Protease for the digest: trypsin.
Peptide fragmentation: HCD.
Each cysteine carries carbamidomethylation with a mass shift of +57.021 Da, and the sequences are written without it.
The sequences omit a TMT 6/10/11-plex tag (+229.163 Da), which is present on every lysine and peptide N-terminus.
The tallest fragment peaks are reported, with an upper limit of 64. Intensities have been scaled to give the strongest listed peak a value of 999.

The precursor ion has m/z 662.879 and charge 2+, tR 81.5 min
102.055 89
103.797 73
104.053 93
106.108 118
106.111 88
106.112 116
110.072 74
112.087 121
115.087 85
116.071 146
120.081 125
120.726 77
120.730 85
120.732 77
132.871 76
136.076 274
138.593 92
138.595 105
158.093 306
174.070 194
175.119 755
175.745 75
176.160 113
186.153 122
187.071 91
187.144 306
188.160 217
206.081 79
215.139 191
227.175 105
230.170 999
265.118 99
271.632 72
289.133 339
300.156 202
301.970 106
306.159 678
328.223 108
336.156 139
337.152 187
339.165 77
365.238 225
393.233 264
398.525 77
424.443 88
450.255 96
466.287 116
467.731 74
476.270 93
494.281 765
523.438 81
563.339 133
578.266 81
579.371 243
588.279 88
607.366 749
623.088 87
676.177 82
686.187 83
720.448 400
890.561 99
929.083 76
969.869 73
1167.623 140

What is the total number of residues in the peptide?
Residue count: 9.

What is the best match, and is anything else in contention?
YTIIIGEMR
Assignment confidence: almost certain

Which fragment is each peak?
102.055: immonium E, 104.053: immonium M, 112.087: immonium R-NH3, 136.076: immonium Y, 158.093: y(1)-NH3, 175.119: y(1), 187.071: internal GE, 187.144: internal TI-CO, 215.139: internal TI, 227.175: internal II, 230.170: intact tag, 289.133: y(2)-NH3, 300.156: internal IGE, 306.159: y(2), 328.223: internal TII, 365.238: a(1), 393.233: b(1), 466.287: a(2), 476.270: b(2)-H2O, 494.281: b(2), 579.371: a(3), 588.279: y(5)-NH3, 607.366: b(3), 720.448: b(4), 890.561: b(6)